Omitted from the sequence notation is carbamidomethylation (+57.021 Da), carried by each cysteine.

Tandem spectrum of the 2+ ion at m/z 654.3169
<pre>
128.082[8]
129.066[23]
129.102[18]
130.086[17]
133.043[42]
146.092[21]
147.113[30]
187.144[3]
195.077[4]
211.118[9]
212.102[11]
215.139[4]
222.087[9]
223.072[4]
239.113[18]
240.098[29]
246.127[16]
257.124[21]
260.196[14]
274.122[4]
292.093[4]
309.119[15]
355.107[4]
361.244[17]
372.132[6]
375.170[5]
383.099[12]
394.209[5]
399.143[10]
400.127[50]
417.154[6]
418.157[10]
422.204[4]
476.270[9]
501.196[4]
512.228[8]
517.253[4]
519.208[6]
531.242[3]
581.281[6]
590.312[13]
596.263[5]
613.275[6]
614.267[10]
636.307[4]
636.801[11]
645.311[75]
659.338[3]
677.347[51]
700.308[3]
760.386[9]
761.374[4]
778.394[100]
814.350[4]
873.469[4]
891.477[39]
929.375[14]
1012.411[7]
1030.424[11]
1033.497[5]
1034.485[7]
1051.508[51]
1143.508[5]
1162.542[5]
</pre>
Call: QQCLTSNDTLK
Confidence in the match: confident
Chemical formula: C52H90N16O21S | Calculated mass: 1306.6187 Da | Precursor mass error: +0.4 ppm | Intensity explained: 80% | Observed mass: 1306.619 Da
Fragment assignments: 147.113 y1, 260.196 y2, 361.244 y3, 476.270 y4, 590.312 y5, 677.347 y6, 778.394 y7, 891.477 y8, 1051.508 y9, 257.124 b2, 417.154 b3, 129.102 y1-H2O, 130.086 y1-NH3, 659.338 y6-H2O, 760.386 y7-H2O, 873.469 y8-H2O, 1033.497 y9-H2O, 1034.485 y9-NH3, 517.253 y9-H2O 2+, 1162.542 y10-NH3, 581.281 y10-H2O 2+, 239.113 b2-H2O, 240.098 b2-NH3, 399.143 b3-H2O, 400.127 b3-NH3, 512.228 b4-H2O, 613.275 b5-H2O, 700.308 b6-H2O, 814.350 b7-H2O, 929.375 b8-H2O, 1030.424 b9-H2O, 1143.508 b10-H2O, 645.311 prec-H2O 2+, 187.144 internal LT-CO, 215.139 internal LT, 246.127 internal CL-CO, 274.122 internal CL, 375.170 internal CLT, 418.157 internal TSND, 133.043 Imm-C(cam)

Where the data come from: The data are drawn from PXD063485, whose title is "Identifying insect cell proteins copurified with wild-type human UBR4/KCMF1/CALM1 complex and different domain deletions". The analysed material came from Trichoplusia ni. Recorded for this sample: strain: High Five cells; material: purified recombinant human UBR4/KCMF1/CALM1 complex with copurified insect proteins; extract: HisTrap affinity and size-exclusion purification. Digestion protease: trypsin. Precursors were fragmented using HCD; instrument: Orbitrap Exploris 480.